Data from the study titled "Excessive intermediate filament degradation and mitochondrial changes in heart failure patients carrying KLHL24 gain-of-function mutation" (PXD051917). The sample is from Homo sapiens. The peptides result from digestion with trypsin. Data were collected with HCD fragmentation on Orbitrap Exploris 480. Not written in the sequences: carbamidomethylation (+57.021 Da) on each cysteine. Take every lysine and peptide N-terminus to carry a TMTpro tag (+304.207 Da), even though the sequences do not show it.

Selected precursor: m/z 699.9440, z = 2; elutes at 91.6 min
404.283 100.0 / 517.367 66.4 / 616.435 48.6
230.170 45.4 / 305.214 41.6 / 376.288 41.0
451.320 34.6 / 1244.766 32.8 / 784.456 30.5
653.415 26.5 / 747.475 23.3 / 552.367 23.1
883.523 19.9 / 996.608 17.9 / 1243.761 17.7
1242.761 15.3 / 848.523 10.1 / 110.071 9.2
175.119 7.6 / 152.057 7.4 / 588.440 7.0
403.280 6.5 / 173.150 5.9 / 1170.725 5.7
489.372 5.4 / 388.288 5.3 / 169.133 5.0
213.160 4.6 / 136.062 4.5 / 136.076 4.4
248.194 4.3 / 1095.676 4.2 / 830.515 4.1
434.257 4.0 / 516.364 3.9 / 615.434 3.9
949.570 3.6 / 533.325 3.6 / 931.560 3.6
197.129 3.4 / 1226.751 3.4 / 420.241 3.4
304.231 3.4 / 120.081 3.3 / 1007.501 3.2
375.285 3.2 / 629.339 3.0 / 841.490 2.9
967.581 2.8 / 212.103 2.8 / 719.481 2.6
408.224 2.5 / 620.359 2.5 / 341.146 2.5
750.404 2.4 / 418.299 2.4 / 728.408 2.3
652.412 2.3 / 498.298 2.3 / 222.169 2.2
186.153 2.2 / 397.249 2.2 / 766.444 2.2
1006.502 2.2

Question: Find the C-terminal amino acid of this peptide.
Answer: Lysine (K).

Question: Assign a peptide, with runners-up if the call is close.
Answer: VQTITTK
Est. probability: 85%
Alternative assignments: -

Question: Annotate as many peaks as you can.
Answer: 305.214 -> whole tag; 376.288 -> a1; 404.283 -> b1; 451.320 -> y1; 552.367 -> y2; 653.415 -> y3
Probable second peptide in the scan: VIVMTTK [z=2] - 517.367 -> b2; 616.435 -> b3; 747.475 -> b4; 784.456 -> y4; 848.523 -> b5; 883.523 -> y5; 949.570 -> b6; 996.608 -> y6